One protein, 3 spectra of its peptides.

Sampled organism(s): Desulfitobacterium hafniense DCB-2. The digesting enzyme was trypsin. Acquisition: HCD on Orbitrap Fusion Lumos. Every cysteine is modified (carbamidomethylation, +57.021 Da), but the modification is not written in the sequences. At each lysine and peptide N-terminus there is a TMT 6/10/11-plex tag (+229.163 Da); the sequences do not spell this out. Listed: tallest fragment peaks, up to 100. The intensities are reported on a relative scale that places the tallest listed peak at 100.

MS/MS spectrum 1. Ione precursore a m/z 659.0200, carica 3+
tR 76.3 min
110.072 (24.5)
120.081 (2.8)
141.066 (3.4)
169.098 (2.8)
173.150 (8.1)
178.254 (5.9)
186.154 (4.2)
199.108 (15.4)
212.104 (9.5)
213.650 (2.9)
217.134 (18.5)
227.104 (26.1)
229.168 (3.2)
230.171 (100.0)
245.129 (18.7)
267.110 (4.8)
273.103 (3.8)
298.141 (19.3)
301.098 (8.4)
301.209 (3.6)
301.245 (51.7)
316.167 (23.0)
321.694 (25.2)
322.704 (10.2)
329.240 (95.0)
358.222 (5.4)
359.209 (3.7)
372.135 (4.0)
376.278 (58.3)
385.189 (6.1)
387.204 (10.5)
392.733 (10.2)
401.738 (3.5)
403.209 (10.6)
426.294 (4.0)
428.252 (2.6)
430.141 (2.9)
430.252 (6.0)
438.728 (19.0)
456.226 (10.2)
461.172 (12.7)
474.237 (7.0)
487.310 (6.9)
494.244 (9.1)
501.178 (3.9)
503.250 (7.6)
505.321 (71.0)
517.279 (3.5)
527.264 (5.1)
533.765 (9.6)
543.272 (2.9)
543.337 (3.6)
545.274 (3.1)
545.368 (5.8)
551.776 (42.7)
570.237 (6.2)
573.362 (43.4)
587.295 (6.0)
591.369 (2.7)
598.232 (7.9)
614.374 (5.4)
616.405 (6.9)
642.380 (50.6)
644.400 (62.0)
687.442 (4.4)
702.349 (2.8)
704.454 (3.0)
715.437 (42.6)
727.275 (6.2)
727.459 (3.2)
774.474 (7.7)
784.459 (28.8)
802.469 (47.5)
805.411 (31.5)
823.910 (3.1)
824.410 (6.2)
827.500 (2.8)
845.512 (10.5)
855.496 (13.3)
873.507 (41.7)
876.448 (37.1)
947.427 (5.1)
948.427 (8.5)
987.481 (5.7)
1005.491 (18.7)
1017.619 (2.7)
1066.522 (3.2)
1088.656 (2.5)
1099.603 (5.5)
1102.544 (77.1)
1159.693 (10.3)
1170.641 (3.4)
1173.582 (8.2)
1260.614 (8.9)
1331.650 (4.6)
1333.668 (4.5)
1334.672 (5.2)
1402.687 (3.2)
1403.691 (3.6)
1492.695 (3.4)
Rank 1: VPFAASAPEAM[Dioxidation]HEK
Confidence: fairly confident, 90%
Peak identities:
110.07 imm H
120.08 imm F
169.10 int. AP
199.11 int. PE-CO
217.13 int. PF-CO
227.10 int. PE
230.17 cleaved tag
245.13 int. PF
267.11 int. HE
273.10 int. M[Dioxidation]H-CO
298.14 int. APE
301.10 int. M[Dioxidation]H
301.25 a1+
316.17 int. PFA
321.69 y3++
329.24 b1+
372.14 int. AM[Dioxidation]H
376.28 y1+
387.20 int. PFAA
403.21 y4++
426.29 b2+
430.14 int. M[Dioxidation]HE
438.73 y5++
461.17 int. PEAM[Dioxidation]
474.24 int. PFAAS
487.31 y2-H2O+
494.24 y6-H2O++
501.18 int. EAM[Dioxidation]H
503.25 y6++
505.32 y2+
545.27 int. PFAASA
545.37 a3+
551.78 y7++
573.36 b3+
587.30 y8++
598.23 int. PEAM[Dioxidation]H
616.41 a4+
642.38 y3+
644.40 b4+
687.44 a5+
715.44 b5+
727.28 int. PEAM[Dioxidation]HE
774.47 a6+
784.46 b6-H2O+
802.47 b6+
805.41 y4+
823.91 y13++
845.51 a7+
855.50 b7-H2O+
873.51 b7+
876.45 y5+
987.48 y6-H2O+
1005.49 y6+
1099.60 b9+
1102.54 y7+
1170.64 b10+
1173.58 y8+
1260.61 y9+
1331.65 y10+
1333.67 b11+
1334.67 b11+ 13C
1402.69 y11+
1403.69 y11+ 13C

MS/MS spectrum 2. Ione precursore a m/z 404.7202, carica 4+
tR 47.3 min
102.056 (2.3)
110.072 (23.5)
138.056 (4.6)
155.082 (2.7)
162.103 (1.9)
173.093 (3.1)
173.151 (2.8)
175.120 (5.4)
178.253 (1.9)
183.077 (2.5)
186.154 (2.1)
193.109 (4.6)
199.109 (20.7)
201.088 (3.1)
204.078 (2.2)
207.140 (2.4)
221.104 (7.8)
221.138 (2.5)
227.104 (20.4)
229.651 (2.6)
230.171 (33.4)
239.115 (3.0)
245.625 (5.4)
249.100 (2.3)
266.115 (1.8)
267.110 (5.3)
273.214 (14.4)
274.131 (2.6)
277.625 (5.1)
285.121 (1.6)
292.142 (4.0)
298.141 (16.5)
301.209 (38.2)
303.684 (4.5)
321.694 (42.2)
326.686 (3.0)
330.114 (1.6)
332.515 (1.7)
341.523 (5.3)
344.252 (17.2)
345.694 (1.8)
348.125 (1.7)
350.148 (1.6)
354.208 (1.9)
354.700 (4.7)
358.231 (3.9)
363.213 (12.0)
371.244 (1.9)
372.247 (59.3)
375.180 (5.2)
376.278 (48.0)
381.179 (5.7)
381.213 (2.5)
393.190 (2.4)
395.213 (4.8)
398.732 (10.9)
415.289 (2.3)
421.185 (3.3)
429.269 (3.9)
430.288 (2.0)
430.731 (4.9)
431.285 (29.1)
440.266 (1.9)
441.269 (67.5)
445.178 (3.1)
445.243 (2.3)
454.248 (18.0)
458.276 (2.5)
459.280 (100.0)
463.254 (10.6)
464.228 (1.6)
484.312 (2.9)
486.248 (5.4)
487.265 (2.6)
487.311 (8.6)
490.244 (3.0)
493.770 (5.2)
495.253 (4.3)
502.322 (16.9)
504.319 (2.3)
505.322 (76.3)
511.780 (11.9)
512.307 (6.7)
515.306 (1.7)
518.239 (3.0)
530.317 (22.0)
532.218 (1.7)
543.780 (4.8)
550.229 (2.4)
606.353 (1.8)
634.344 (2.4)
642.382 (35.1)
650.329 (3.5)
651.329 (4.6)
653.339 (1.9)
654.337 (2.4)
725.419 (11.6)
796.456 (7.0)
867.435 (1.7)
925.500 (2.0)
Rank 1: AASAPEAM[Oxidation]HEK
Confidence: confident, 99%
Peak identities:
102.06 imm E
110.07 imm H
173.09 int. EA-CO
183.08 int. EA-H2O
199.11 int. PE-CO
201.09 int. EA
227.10 int. PE
230.17 cleaved tag
239.12 int. HE-CO
249.10 int. HE-H2O
267.11 int. HE
273.21 a1+
298.14 int. APE
301.21 b1+
321.69 y3++
330.11 int. EAM[Oxidation]-H2O
344.25 a2+
348.13 int. EAM[Oxidation]
363.21 y4-CH4SO++
372.25 b2+
376.28 y1+
395.21 y4++
398.73 y5-CH4SO++
430.73 y5++
431.29 a3+
441.27 b3-H2O+
445.18 int. PEAM[Oxidation]
459.28 b3+
463.25 y6-CH4SO++
486.25 y6-H2O++
487.31 y2-H2O+
495.25 y6++
502.32 a4+
505.32 y2+
511.78 y7-CH4SO++
512.31 b4-H2O+
530.32 b4+
543.78 y7++
642.38 y3+
725.42 y4-CH4SO+
796.46 y5-CH4SO+
925.50 y6-CH4SO+

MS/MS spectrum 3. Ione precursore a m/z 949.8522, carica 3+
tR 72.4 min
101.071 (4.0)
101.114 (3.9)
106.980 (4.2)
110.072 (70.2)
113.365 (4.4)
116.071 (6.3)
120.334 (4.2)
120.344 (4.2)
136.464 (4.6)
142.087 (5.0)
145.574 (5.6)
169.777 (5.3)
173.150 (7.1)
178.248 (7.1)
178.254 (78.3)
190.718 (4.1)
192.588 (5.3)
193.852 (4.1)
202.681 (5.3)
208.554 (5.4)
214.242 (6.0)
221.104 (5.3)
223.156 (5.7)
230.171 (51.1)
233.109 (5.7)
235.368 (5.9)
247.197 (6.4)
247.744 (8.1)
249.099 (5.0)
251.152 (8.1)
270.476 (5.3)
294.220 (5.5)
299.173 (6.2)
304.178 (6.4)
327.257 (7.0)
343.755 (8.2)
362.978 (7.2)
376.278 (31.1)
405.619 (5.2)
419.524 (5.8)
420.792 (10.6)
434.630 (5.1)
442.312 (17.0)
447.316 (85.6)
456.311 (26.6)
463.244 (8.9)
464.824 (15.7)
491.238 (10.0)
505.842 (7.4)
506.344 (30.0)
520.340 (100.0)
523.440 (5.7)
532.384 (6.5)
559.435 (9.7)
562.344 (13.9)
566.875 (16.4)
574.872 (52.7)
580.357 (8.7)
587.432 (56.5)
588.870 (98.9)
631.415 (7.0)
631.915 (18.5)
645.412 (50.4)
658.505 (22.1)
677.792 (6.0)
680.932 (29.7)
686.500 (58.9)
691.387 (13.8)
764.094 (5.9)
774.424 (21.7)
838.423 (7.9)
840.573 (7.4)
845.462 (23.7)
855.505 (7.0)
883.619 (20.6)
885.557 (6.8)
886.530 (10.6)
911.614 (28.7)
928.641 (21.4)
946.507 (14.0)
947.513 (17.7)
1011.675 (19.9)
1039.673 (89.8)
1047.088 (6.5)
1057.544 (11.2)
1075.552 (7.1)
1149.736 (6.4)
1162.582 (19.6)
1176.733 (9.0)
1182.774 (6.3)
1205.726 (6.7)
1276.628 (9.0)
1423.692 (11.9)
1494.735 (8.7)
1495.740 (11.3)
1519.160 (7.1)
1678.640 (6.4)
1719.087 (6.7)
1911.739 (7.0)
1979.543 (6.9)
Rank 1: KVPGAQHLAFNSETAM[Oxidation]EDAK
Confidence: confident, 99%
Peak identities:
101.07 imm Q
110.07 imm H
223.16 int. HL-CO
230.17 cleaved tag
251.15 int. HL
294.22 b1++
343.76 b2++
376.28 y1+
420.79 b4++
447.32 y2+
456.31 b5++
491.24 int. PGAQH
520.34 b6++
559.44 a1+
562.34 y3+
580.36 b7-NH3++
587.43 b1+
588.87 b7++
645.41 b8++
658.51 a2+
680.93 b9++
686.50 b2+
691.39 y4+
774.42 y5-CH4SO+
838.42 y5+
840.57 b4+
845.46 y6-CH4SO+
883.62 a5+
911.61 b5+
946.51 y7-CH4SO+
1011.68 a6+
1039.67 b6+
1075.55 y8-CH4SO+
1162.58 y9-CH4SO+
1176.73 b7+
1276.63 y10-CH4SO+
1423.69 y11-CH4SO+
1494.74 y12-CH4SO+
1495.74 y12-CH4SO+ 13C

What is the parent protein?
Carbon monoxide dehydrogenase (Dhaf_2798, B8FXA3).

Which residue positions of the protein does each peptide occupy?
KVPGAQHLAFNSETAMEDAK (378-397), VPFAASAPEAMHEK (572-585), AASAPEAMHEK (575-585).

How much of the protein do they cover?
Out of 672 residues, 34; that is 5%.